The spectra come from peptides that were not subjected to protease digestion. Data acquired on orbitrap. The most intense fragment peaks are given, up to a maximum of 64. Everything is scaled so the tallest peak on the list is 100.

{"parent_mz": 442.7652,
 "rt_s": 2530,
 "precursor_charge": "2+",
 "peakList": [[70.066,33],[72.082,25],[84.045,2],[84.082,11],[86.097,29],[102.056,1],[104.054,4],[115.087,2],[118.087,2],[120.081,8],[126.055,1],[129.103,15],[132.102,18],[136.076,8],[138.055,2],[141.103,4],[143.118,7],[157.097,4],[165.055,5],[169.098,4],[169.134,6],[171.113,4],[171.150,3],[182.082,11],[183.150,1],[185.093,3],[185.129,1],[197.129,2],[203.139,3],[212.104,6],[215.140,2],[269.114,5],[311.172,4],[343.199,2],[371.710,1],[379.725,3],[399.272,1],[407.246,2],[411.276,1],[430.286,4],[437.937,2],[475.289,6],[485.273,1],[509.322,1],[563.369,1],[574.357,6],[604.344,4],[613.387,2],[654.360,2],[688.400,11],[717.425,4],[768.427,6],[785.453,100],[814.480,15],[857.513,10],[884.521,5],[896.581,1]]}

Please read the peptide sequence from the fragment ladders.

The precursor appears at m/z 442.7652 with charge 2+; its neutral mass is 883.516 Da.

y ions: C-terminus first, starting mass water plus a proton (19.018):
y1 132.102: +113.084 = L/I
y2 203.139: +71.037 = A
y 475.289: +272.150 = a gap, not read here
y 574.357: +99.068 = V
y 688.400: +114.043 = N
y 785.453: +97.053 = P
Delta mass, final y ion to intact peptide (MH+): 99.07 = V

b series | from N-terminus | start H+ (1.007):
b2 197.129: +196.122 = perhaps P + V (order unknown)
b3 311.172: +114.043 = N

Sequence with mass gaps: VPNV(272.150 Da)AL. L is written for L/I.

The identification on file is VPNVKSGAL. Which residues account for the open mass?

272.150 Da is KSG, whose residues add up to 272.148.
Peptide mass: 883.513 Da (calculated).

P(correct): 99%
Matched peaks:
mz,ion
70.066,imm(P)
72.082,imm(V)
84.082,imm(K-NH3)
86.097,imm(L/I)
132.102,y1
169.134,a2
185.129,y2-H2O
197.129,b2
203.139,y2
212.104,internal PN
311.172,b3
475.289,y5
574.357,y6
688.400,y7
768.427,y8-NH3
785.453,y8
884.521,prec